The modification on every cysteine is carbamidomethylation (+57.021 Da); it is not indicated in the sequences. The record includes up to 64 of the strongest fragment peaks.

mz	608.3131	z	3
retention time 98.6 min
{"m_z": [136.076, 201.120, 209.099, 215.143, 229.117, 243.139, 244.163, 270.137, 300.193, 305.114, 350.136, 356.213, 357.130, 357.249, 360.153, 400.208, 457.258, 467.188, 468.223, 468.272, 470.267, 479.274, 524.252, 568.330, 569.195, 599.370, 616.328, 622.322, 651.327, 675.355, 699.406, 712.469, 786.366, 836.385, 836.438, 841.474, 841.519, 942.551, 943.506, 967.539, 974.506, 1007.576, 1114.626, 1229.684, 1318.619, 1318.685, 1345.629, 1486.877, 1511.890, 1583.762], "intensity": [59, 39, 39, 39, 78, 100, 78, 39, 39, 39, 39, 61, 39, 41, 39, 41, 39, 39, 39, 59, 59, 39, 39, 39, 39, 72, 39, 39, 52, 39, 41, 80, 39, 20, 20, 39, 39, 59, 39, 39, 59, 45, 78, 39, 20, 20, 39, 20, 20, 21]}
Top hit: DLMFSDATTELIELPK - 99%
Mods: none
Formula: C81H131N17O28S
Precursor mass error: +5.7 ppm
Explained intensity: 33%
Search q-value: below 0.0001
Precursor neutral mass: 1821.917 Da
Identified fragments: 244.163 y2, 357.249 y3, 599.370 y5, 300.193 y5++, 712.469 y6, 841.519 y7, 942.551 y8, 1114.626 y10, 1229.684 y11, 229.117 b2, 360.153 b3, 201.120 a2, 350.136 FSD internal

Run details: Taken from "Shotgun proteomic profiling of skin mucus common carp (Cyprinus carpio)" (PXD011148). Origin (species): Cyprinus carpio. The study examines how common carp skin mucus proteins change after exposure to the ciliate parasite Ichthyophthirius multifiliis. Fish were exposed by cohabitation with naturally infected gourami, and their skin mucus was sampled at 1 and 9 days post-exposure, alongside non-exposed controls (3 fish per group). Sample conditions: material: skin mucus; treatment: Ichthyophthirius multifiliis exposure by cohabitation; time: 1 day post-exposure; group: exposed 1 day. enzyme=trypsin. These spectra were measured on TripleTOF 5600.